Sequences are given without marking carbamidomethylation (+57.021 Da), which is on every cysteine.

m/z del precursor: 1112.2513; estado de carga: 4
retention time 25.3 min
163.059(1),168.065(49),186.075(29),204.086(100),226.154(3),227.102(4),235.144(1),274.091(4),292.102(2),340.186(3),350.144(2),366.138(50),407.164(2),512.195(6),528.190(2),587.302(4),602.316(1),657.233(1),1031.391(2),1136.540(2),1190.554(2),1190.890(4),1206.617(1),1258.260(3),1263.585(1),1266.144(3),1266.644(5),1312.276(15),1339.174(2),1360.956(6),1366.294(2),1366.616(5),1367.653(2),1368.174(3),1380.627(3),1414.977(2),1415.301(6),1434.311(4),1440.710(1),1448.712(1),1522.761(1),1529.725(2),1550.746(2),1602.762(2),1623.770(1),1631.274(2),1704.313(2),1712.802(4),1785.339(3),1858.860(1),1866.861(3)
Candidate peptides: no confident match
Observed mass: 4444.976 Da

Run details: Digested with trypsin. The spectra were recorded with HCD fragmentation.